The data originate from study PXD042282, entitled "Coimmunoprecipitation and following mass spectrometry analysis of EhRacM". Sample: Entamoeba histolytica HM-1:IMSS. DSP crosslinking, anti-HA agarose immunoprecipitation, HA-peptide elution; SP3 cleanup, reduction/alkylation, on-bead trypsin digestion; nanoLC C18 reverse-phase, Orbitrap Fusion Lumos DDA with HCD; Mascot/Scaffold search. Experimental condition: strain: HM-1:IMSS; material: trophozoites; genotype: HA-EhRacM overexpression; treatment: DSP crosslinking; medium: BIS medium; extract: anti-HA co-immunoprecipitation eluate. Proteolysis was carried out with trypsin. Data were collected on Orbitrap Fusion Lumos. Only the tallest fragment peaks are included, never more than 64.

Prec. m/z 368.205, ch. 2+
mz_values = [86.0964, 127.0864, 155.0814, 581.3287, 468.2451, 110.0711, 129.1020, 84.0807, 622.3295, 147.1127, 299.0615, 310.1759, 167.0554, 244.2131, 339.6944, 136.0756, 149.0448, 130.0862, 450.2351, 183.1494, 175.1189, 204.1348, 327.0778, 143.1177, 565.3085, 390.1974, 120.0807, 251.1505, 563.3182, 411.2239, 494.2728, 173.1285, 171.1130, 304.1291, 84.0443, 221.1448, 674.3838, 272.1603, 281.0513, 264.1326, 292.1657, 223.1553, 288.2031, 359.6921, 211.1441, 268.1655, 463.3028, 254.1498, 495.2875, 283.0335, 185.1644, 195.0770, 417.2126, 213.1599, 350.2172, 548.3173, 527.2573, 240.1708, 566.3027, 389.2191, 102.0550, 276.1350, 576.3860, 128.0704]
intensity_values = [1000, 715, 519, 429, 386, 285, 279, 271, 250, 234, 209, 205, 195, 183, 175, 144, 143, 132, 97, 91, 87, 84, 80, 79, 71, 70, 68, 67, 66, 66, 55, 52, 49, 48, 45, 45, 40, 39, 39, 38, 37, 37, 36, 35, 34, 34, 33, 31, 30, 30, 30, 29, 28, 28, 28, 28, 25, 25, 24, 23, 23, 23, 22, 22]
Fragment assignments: y(1) at 147.1127; y(2) at 310.1759; y(3) at 411.2239; y(4) at 468.2451; y(5) at 581.3287; y(6)(2+) at 339.6944; b(2) at 155.0814; b(3) at 268.1655; y(1)-H2O at 129.1020; y(1)-NH3 at 130.0862; y(2)-H2O at 292.1657; y(4)-H2O at 450.2351; y(5)-H2O at 563.3182; a(2) at 127.0864; a(3) at 240.1708; precursor-NH3(2+) at 359.6921; int(LG-CO) at 143.1177; int(LG) at 171.1130; int(PL-CO) at 183.1494; int(PL) at 211.1441; int(LGT-H2O) at 254.1498; int(LGT) at 272.1603; imm. K-NH3 at 84.0807; imm. L/I at 86.0964; imm. Y at 136.0756
Sequences that fit:
#1 GPLGTYK	0.99
Modified residues: none
Formula: C34H54N8O10
Bonds covered: 6 of 6
Protein match: Wntless-like transmembrane domain-containing protein (EHI_049350, C4LUD7)
Protein's organism: Entamoeba histolytica
Measured neutral mass: 734.395 Da